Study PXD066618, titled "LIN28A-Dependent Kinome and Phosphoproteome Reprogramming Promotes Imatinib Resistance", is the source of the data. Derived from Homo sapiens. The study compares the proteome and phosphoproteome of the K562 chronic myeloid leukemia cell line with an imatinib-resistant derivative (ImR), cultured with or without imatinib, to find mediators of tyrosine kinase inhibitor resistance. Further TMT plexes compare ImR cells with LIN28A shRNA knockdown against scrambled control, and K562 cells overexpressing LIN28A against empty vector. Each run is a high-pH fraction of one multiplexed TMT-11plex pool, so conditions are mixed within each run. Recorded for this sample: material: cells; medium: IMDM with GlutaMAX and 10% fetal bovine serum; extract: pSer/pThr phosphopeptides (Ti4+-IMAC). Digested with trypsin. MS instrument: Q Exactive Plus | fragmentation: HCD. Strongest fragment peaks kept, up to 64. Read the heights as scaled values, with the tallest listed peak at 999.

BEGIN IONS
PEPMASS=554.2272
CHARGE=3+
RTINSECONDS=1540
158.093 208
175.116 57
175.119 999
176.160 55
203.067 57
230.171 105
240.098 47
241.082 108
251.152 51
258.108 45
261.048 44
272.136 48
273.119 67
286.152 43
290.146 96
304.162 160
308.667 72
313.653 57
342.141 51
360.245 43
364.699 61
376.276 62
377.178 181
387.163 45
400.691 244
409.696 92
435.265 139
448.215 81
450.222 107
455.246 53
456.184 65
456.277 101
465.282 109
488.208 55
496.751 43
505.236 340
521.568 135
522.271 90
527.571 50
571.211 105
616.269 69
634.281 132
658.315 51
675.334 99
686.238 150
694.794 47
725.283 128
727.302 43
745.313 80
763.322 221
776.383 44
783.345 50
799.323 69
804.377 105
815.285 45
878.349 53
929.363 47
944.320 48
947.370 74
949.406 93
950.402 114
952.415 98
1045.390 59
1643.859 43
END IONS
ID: [+229.1629]-DRDS[+79.9663]DEEGASDR
Confidence in the match: very high, 99%
Modifications: a TMT 6/10/11-plex tag on the N-terminus and phosphorylation on S4
Bonds covered: 10 of 11
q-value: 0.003
Taxon: Homo sapiens
Measured neutral mass: 1659.660 Da
Termini: one end was not made by the enzyme
Peak labels:
- 158.09: y1-NH3
- 175.12: y1
- 203.07: SD internal
- 230.17: cleaved tag
- 240.10: EGA-H2O internal
- 251.15: b2++
- 258.11: EGA internal
- 272.14: y2-H2O
- 273.12: y2-NH3
- 290.15: y2
- 308.67: b3++
- 377.18: y3
- 400.69: b5-H3PO4++
- 448.22: y4
- 488.21: y5-NH3
- 505.24: y5
- 521.57: prec-H3PO4+++
- 616.27: y6-H2O
- 634.28: y6
- 694.79: b11-H3PO4++
- 745.31: y7-H2O
- 763.32: y7
- 878.35: y8
- 947.37: y9-H3PO4